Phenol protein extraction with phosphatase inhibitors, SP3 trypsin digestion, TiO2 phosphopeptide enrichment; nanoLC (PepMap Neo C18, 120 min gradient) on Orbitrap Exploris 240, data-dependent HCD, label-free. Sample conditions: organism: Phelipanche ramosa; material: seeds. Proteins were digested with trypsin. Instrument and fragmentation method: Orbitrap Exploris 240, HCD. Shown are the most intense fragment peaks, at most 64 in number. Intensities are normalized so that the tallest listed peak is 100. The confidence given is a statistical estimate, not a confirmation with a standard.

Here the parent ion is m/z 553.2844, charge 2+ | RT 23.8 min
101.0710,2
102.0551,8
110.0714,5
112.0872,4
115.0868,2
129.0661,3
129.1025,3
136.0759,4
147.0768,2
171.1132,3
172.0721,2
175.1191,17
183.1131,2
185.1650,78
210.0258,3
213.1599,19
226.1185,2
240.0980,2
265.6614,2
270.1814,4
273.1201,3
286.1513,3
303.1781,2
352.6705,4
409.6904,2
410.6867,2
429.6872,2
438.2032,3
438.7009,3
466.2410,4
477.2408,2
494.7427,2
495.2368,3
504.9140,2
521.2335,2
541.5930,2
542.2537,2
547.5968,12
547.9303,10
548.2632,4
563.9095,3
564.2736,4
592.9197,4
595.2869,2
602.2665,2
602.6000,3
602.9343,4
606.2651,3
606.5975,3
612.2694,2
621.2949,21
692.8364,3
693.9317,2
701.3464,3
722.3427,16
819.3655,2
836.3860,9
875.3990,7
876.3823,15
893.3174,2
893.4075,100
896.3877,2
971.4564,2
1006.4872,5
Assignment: VIGNTGSNSTR (very strong)
PTMs: none
Calculated mass: 1104.5523 Da
Mass error: +1.7 ppm
Matched intensity: 72%
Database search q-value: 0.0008
Assigned peaks:
immonium R-NH3: 112.0872
int. IG: 171.1132
int. GN: 172.0721
y1: 175.1191
a2: 185.1650
b2: 213.1599
b3: 270.1814
int. GNT: 273.1201
y7-H2O++: 352.6705
y8-H2O++: 409.6904
y9-H2O++: 438.2032
y9-H2O++ iso1: 438.7009
y4: 477.2408
y10-H2O++: 494.7427
y10-NH3++: 495.2368
y5: 564.2736
y6: 621.2949
y7: 722.3427
y8-NH3: 819.3655
y8: 836.3860
y9-H2O: 875.3990
y9-NH3: 876.3823
y9: 893.4075
y10: 1006.4872